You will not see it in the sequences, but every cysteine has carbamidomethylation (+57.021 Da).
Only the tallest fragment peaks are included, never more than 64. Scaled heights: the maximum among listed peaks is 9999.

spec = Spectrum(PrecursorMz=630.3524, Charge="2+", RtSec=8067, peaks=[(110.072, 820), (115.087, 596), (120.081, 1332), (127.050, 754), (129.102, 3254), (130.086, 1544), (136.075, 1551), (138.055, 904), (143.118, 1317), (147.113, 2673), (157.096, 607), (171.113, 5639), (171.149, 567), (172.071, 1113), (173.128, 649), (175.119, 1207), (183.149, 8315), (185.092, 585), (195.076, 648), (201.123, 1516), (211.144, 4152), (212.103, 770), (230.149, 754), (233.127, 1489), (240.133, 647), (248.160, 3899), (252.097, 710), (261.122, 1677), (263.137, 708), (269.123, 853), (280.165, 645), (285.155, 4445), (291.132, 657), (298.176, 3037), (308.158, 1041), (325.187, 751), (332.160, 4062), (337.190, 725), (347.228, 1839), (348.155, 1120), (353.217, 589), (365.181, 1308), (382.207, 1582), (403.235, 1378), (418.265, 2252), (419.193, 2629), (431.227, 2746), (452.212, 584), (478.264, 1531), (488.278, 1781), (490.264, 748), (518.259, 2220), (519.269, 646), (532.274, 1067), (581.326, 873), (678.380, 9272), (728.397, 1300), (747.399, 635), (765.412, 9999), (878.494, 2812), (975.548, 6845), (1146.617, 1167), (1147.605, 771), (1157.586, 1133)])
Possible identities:
#1 IGNPLSPYAVTK	0.99
Mods: none; Monoisotopic mass: 1258.6921 Da; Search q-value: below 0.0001
Assignments:
y1-H2O: 129.102
y1-NH3: 130.086
Imm-Y: 136.075
a2: 143.118
y1: 147.113
int(SP-CO): 157.096
b2: 171.113
int(GN): 172.071
int(LS-CO): 173.128
int(PL-CO): 183.149
int(SP): 185.092
int(LS): 201.123
int(PL): 211.144
int(NP): 212.103
y2-H2O: 230.149
int(PY-CO): 233.127
y2: 248.160
int(PY): 261.122
int(GNP): 269.123
int(PLS-H2O): 280.165
b3: 285.155
int(PLS): 298.176
int(NPL): 325.187
int(PYA): 332.160
y3: 347.228
int(SPY): 348.155
b4-NH3: 365.181
b4: 382.207
y4: 418.265
int(SPYA): 419.193
int(PYAV): 431.227
b5-NH3: 478.264
y9²⁺: 488.278
int(PYAVT): 532.274
y5: 581.326
y6: 678.380
y7-H2O: 747.399
y7: 765.412
y8: 878.494
y9: 975.548
y11: 1146.617

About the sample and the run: Origin (species): Bordetella bronchiseptica. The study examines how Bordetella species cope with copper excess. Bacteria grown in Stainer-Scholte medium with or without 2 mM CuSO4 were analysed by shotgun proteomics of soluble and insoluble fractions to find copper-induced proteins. Sample conditions: material: cells; medium: Stainer-Scholte medium. The proteins had been digested by trypsin. Tandem mass spectra were obtained on Q Exactive.